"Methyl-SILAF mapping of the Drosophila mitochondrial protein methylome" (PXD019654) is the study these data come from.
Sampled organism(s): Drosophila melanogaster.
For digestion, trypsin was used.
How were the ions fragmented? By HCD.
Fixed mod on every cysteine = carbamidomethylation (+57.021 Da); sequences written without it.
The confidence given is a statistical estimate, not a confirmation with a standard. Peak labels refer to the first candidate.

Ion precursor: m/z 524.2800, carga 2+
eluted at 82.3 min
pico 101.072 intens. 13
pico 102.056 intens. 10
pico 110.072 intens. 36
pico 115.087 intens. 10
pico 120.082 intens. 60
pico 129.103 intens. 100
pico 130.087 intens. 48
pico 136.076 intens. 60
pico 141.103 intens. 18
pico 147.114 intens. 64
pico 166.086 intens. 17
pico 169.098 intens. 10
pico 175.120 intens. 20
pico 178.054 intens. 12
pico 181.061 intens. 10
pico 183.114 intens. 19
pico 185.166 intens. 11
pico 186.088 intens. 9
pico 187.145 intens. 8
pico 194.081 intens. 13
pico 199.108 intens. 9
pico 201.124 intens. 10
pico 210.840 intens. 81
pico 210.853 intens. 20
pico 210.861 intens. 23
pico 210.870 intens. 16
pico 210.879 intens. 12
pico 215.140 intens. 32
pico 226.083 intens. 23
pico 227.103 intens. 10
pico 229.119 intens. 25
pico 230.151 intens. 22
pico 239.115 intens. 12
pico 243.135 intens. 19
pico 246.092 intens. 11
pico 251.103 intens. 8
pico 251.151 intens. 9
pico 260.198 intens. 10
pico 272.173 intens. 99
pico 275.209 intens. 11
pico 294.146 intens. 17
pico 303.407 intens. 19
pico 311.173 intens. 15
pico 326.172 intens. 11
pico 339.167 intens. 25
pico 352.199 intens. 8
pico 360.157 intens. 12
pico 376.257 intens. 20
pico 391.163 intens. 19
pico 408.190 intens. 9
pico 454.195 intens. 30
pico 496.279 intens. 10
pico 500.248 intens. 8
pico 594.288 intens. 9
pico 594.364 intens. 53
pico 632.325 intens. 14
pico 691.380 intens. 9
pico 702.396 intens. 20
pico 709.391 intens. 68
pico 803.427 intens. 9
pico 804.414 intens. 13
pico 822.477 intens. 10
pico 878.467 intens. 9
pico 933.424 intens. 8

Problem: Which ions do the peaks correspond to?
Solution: Q immonium 101.072; F immonium 120.082; y_1-H2O 129.103; y_1-NH3 130.087; y_1 147.114; b_2 226.083; y_2 275.209; a_3 311.173; b_3 339.167; y_3 376.257; b_4 454.195; y_5 594.364; y_6-H2O 691.380; y_6 709.391; y_7 822.477

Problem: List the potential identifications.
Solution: [Gln->pyro-Glu]-QNLDAFTKK 99%

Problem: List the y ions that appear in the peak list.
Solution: y1, y2, y3, y5, y6 and y7.

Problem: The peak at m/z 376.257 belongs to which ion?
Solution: m/z 376.257 represents y_3, namely the last 3 residues (TKK), charge 1+.